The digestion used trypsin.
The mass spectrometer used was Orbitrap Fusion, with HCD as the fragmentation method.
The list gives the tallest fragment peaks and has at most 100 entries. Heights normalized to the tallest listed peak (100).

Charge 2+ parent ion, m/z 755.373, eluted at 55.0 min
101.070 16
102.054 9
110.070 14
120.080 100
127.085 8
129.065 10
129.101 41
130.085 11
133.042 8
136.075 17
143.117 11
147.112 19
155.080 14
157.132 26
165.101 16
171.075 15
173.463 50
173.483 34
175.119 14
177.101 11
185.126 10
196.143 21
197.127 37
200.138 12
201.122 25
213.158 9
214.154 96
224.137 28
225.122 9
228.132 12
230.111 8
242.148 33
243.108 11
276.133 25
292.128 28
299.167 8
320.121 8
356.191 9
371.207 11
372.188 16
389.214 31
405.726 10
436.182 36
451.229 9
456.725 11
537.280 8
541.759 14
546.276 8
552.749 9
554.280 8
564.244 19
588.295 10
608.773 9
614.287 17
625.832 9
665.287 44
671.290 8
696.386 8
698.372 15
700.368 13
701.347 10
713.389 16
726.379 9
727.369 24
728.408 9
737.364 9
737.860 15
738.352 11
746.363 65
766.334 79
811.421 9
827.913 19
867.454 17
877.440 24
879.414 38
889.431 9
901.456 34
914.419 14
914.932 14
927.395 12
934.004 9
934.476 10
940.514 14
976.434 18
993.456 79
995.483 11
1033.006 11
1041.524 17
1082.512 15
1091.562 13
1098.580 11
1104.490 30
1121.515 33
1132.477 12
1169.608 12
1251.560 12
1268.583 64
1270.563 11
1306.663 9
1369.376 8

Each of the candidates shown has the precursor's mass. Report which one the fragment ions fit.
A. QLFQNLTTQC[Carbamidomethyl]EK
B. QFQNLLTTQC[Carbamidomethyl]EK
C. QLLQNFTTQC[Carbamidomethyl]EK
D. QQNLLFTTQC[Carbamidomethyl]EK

Select A (QLFQNLTTQC[Carbamidomethyl]EK).

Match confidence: 99%
Peak labels:
ion	m/z
a1	101.070
imm(E)	102.054
imm(F)	120.080
y1-18	129.101
y1-17	130.085
imm(C(cam))	133.042
y1	147.112
internal NL-28	200.138
a2	214.154
b2-18	224.137
b2-17	225.122
internal NL	228.132
internal TQ	230.111
b2	242.148
internal QN	243.108
internal FQ	276.133
internal QNL	356.191
b3-18	371.207
b3-17	372.188
b3	389.214
y3	436.182
y9-17^2	552.749
y4	564.244
b5-17	614.287
y5	665.287
b6-17	727.369
prec-18^2	746.363
y6	766.334
y7	879.414
y8-17	976.434
y8	993.456
y9-17	1104.490
y9	1121.515
y10-17	1251.560
y10	1268.583